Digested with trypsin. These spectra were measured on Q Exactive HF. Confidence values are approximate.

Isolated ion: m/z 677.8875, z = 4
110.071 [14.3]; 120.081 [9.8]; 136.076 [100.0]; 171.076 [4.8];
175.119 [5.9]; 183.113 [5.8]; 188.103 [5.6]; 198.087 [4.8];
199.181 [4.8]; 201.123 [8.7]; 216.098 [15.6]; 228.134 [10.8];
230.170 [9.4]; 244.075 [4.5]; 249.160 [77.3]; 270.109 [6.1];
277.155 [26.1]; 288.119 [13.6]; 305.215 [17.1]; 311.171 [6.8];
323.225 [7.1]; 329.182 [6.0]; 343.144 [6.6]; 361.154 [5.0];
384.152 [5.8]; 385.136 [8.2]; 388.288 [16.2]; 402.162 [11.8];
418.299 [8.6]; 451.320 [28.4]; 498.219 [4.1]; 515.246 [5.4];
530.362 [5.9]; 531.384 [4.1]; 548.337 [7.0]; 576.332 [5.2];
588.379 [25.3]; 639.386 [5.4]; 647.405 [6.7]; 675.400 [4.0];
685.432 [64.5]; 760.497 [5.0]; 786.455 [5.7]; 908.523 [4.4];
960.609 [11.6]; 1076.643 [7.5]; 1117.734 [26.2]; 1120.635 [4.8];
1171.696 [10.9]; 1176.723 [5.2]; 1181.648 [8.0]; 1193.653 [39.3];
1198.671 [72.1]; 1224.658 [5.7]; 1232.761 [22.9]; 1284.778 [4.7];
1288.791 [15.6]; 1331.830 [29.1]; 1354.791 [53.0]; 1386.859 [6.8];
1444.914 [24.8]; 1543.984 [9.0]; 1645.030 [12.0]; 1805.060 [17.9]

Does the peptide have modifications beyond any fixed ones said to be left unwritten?
Yes, as follows: carbamidomethylation on C9, a TMTpro tag on K15 and a TMTpro tag on K18.

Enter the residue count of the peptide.
The peptide is 18 residues long.

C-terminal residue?
Lysine, K.

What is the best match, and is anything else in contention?
YIINTADIC[+57.0215]TVIVDK[+304.2071]PHK[+304.2071]
ID confidence: 99%

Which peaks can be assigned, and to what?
{"Imm-H": 110.071, "Imm-Y": 136.076, "internal-TV-H2O": 183.113, "internal-NT-CO": 188.103, "internal-NT-H2O": 198.087, "internal-TV": 201.123, "internal-NT": 216.098, "internal-IN": 228.134, "a2": 249.160, "internal-TAD-H2O": 270.109, "b2": 277.155, "internal-TAD": 288.119, "tag ion": 305.215, "internal-INT-H2O": 311.171, "internal-INT": 329.182, "internal-C[+57.0215]TV-H2O": 343.144, "internal-C[+57.0215]TV": 361.154, "internal-NTAD": 402.162, "y1": 451.320, "internal-K[+304.2071]P": 530.362, "internal-DK[+304.2071]": 548.337, "y2": 588.379, "internal-VDK[+304.2071]": 647.405, "y3": 685.432, "y4": 1117.734, "y5": 1232.761, "y6": 1331.830, "y7": 1444.914, "y8": 1543.984, "y9": 1645.030, "y10": 1805.060}

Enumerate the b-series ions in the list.
b2.

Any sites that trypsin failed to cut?
No.